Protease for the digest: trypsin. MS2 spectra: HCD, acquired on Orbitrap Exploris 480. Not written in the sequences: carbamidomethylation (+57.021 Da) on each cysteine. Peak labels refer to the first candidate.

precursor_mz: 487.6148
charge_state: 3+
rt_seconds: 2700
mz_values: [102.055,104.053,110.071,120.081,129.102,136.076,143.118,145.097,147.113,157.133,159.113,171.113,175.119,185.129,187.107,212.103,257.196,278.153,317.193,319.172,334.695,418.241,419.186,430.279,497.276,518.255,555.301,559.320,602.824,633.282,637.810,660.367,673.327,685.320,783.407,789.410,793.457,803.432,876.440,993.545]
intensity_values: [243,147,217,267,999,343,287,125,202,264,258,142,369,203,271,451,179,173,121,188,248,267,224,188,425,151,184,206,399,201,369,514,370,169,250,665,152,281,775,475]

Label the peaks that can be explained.
175.119 y1 +R, 319.172 y3 +GS, 418.241 y4 +V, 555.301 y5 +H, 278.153 y5^2, 334.695 y6^2 +I, 783.407 y7 +D, 993.545 y9 +PI, 497.276 y9^2, 602.824 y11^2 +PN, 257.196 b2 +KK, 129.102 b2^2, 793.457 b7, 110.071 imm(H)

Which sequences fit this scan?
KKPNPIDIHVGSR [confident, 99%]
Probable co-eluting peptide: VSETELAAR (2+, m/z 488.26): 187.107 b2, 317.193 y3, 430.279 y4, 559.320 y5, 660.367 y6, 789.410 y7, 876.440 y8